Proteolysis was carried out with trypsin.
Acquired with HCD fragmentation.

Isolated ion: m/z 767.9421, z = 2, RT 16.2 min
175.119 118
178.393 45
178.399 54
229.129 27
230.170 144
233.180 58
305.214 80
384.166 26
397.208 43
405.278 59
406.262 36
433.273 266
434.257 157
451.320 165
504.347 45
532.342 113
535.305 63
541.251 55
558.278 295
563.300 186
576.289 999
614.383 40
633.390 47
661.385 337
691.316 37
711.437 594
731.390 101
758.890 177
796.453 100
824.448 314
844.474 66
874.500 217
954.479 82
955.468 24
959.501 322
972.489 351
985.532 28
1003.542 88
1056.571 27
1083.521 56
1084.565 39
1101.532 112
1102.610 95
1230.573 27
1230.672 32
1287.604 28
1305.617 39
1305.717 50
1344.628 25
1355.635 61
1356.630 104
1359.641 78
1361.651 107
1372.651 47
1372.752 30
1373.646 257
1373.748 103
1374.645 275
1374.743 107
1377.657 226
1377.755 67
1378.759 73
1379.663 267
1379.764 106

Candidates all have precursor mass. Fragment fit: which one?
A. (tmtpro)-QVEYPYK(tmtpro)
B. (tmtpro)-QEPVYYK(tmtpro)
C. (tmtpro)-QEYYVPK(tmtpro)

A. Matched b and y ions: 11 for A, 5 for B and 4 for C.

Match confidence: near certain
Peak labels:
mz,ion
305.214,tag ion
405.278,a1
433.273,b1
451.320,y1
504.347,a2
532.342,b2
614.383,y2
633.390,a3
661.385,b3
711.437,y3
796.453,a4
824.448,b4
874.500,y4
985.532,y5-H2O
1003.542,y5
1056.571,a6
1084.565,b6
1102.610,y6